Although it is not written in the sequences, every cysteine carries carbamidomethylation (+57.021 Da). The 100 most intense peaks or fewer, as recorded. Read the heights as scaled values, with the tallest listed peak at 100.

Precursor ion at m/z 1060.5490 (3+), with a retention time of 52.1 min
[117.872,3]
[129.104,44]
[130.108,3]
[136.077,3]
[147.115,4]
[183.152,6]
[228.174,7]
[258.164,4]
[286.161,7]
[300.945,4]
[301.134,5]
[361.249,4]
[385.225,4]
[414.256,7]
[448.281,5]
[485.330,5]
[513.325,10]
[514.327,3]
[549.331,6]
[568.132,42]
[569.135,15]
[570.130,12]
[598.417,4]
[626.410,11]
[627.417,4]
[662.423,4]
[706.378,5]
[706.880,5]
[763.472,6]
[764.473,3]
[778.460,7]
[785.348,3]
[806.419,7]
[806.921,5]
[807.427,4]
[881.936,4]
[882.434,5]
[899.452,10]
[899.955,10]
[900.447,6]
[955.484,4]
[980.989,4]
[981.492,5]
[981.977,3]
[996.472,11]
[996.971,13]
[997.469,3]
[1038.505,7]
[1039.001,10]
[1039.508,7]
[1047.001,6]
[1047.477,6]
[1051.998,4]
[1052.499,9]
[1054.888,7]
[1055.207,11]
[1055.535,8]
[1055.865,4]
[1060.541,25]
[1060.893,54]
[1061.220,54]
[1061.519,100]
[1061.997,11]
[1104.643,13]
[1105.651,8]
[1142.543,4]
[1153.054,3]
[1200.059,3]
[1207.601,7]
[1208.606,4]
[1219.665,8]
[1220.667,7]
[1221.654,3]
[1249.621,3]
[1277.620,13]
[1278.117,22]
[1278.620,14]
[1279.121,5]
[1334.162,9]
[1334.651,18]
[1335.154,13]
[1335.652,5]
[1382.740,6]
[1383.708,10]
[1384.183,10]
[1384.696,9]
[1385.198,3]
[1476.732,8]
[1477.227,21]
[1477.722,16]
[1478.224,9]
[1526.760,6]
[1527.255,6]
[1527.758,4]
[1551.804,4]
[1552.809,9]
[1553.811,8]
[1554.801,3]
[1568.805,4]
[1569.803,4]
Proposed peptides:
- KVWVIGVDRDQDAEGEYDGGNLTLTSTLK, very strong, 99%
Mods: none
Molecular formula: C138H219N37O49
Theoretical neutral mass: 3178.5782 Da
Matched intensity: 42%
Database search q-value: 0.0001
Order taken from the database: K1-V2, G6-D12, A13-E14, G15-E16, G19-L22, T27-L28
Fragment matches:
129.104 y1-H2O
130.108 y1-H2O 13C
136.077 imm(Y)
147.115 y1
228.174 b2
361.249 y3
414.256 b3
448.281 y4
485.330 a4
513.325 b4
514.327 b4 13C
549.331 y5
598.417 a5
626.410 b5
627.417 b5 13C
662.423 y6
706.378 b12++
706.880 b12++ 13C
763.472 y7
764.473 y7 13C
806.419 b14++
806.921 b14++ 13C
807.427 b14++ 13C2
899.452 b16++
899.955 b16++ 13C
980.989 b17++
981.492 b17++ 13C
1038.505 b18++
1039.001 b18++ 13C
1039.508 b18++ 13C2
1060.541 p+++
1104.643 y11
1105.651 y11 13C
1219.665 y12
1220.667 y12 13C
1277.620 y24++
1278.117 y24++ 13C
1278.620 y24++ 13C2
1279.121 y24++ 13C3
1334.162 y25++
1382.740 y13
1383.708 y26++
1476.732 y27++
1477.227 y27++ 13C
1477.722 y27++ 13C2
1478.224 y27++ 13C3
1568.805 y15
1569.803 y15 13C

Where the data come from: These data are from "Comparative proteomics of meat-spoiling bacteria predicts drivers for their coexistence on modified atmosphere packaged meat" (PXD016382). The sample: material: bacterial cells; medium: meat simulation medium; time: exponential growth phase. Proteolysis was carried out with trypsin. The instrument was Q Exactive HF-X, and the fragmentation method was HCD.